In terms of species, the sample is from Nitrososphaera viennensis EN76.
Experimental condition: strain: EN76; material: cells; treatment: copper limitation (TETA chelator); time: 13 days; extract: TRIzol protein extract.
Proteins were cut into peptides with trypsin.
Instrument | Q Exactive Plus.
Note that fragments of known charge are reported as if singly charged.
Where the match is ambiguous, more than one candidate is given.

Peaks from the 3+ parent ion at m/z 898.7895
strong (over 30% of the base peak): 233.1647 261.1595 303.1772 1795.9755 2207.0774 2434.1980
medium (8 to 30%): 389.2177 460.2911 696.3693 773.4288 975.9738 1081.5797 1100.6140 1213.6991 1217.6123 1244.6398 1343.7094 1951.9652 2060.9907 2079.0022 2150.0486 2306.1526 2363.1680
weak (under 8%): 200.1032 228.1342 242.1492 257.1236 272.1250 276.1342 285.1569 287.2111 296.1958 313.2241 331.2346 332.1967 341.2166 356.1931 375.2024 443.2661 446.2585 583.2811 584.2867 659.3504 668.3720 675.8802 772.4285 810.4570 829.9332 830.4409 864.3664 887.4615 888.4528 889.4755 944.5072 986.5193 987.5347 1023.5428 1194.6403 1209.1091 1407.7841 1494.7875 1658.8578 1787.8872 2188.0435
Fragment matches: 331.2346: y3 +LAK | 446.2585: y4 +D | 944.5072: y8 | 1081.5797: y9 +H | 1244.6398: y10 +Y | 1343.7094: y11 +V | 1658.8578: y14 +SEV | 829.9332: y14 2+ | 1787.8872: y15 +E | 975.9738: y16 2+ +Y | 2079.0022: y17 +Q | 2150.0486: y18 +A | 2207.0774: y19 +G | 2306.1526: y20 +V | 2363.1680: y21 +G | 2434.1980: y22 +A | 1217.6123: y22 2+ | 261.1595: b2 +FL | 332.1967: b3 +A | 389.2177: b4 +G | 313.2241: y3-H2O | 2060.9907: y17-H2O | 1209.1091: y22-NH3 2+ | 233.1647: a2 | 200.1032: int(AQ) | 228.1342: int(NL) | 242.1492: int(LAG) | 257.1236: int(GAQ) | 285.1569: int(AGVG) | 341.2166: int(LAGV) | 356.1931: int(VGAQ) | 830.4409: y14 2+ M+1
Candidate: FLAGVGAQYESEVVYHNLRDDLAK (confidence 99%)
Calculated monoisotopic mass: 2693.3449 Da | Precursor error: +0.6 ppm | Taxon: Nitrososphaera viennensis | Order taken from the database: F1-L2, S11-V13, N17-D20, L22-K24